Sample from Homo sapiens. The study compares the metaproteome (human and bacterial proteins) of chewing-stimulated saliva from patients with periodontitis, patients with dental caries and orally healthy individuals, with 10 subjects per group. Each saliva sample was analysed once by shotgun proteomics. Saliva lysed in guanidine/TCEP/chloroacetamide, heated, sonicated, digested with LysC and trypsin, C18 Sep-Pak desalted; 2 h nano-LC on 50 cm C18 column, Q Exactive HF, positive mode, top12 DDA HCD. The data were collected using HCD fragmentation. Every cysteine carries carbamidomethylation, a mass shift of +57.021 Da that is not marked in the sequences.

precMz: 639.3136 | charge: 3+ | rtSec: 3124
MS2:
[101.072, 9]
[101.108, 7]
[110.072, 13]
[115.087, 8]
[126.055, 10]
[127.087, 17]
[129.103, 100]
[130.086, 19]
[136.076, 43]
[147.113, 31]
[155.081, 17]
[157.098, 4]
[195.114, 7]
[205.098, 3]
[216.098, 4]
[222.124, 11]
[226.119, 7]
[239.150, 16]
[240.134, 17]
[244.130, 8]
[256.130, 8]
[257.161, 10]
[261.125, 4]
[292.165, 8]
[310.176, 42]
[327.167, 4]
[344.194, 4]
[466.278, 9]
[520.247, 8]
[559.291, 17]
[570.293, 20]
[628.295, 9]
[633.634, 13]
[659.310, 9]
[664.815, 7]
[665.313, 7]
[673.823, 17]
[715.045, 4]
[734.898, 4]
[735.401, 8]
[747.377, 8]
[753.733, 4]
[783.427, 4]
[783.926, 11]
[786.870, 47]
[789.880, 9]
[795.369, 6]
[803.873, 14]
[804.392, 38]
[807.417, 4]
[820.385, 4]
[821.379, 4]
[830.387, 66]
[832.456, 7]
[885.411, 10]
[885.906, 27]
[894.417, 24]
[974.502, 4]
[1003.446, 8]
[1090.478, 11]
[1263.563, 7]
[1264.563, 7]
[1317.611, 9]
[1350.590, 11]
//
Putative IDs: {"KQSPASPERDYSPYYK": "99%"}
PTMs: none
Molecular formula: C86H126N22O28
Monoisotopic mass: 1914.9112 Da
Precursor error: +4.1 ppm
Intensity explained: 67%
Order taken from the database: P4-S6, P7-D10, Y11-S12, P13-Y14
Fragment matches:
101.072 → imm. Q
101.108 → a(1)
129.103 → y(1)-H2O
130.086 → y(1)-NH3
136.076 → imm. Y
147.113 → y(1)
216.098 → QS internal
239.150 → b(2)-H2O
240.134 → b(2)-NH3
256.130 → SPA internal
257.161 → b(2)
261.125 → PY internal
292.165 → y(2)-H2O
310.176 → y(2)
327.167 → b(3)-NH3
344.194 → b(3)
570.293 → y(4)
633.634 → prec-NH3^3+
659.310 → y(10)^2+
664.815 → b(12)-H2O^2+
665.313 → b(12)-NH3^2+
673.823 → b(12)^2+
786.870 → y(13)^2+
795.369 → b(14)-NH3^2+
803.873 → b(14)^2+
820.385 → y(6)
821.379 → y(14)-H2O^2+
830.387 → y(14)^2+
885.411 → b(15)^2+
885.906 → y(15)-NH3^2+
894.417 → y(15)^2+
1317.611 → y(10)